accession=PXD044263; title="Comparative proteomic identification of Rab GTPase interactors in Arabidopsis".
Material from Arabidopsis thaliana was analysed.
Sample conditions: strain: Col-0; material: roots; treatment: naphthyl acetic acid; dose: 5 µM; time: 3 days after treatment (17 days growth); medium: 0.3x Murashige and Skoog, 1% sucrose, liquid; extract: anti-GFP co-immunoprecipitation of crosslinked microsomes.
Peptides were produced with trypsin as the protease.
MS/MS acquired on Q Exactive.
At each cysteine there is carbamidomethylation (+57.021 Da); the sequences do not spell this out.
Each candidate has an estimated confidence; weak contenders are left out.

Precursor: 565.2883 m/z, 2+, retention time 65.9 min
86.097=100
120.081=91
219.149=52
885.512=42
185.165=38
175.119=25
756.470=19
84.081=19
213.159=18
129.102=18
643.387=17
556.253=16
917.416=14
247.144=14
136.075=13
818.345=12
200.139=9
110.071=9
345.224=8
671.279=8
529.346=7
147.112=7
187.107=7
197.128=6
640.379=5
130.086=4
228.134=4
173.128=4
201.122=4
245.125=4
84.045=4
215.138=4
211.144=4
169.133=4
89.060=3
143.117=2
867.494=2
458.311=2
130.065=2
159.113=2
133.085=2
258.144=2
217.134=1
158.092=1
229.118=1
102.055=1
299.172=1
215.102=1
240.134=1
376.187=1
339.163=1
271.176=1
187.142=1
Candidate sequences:
#1 LVVFDYMSR, confident, 99%
PTMs: none | Elemental formula: C52H80N12O14S | Error: -1.5 ppm | Share of listed intensity explained: 63% | Bond coverage: 5 of 8 | Measured neutral mass: 1128.562 Da
Matched peaks:
86.097=100 imm L/I
120.081=91 imm F
219.149=52 int VF-28
885.512=42 unassigned
185.165=38 a2
175.119=25 y1
756.470=19 unassigned
84.081=19 unassigned
213.159=18 b2
129.102=18 unassigned
643.387=17 unassigned
556.253=16 y4
917.416=14 y7
247.144=14 int VF
136.075=13 imm Y
818.345=12 y6
200.139=9 unassigned
110.071=9 unassigned
345.224=8 unassigned
671.279=8 y5
529.346=7 unassigned
147.112=7 unassigned
187.107=7 unassigned
197.128=6 unassigned
640.379=5 unassigned
130.086=4 unassigned
228.134=4 unassigned
173.128=4 unassigned
201.122=4 unassigned
245.125=4 y2-17
84.045=4 unassigned
215.138=4 unassigned
211.144=4 unassigned
169.133=4 unassigned
89.060=3 unassigned
143.117=2 unassigned
867.494=2 unassigned
458.311=2 unassigned
130.065=2 unassigned
159.113=2 unassigned
133.085=2 unassigned
258.144=2 unassigned
217.134=1 unassigned
158.092=1 y1-17
229.118=1 unassigned
102.055=1 unassigned
299.172=1 unassigned
215.102=1 unassigned
240.134=1 unassigned
376.187=1 unassigned
339.163=1 unassigned
271.176=1 unassigned
187.142=1 unassigned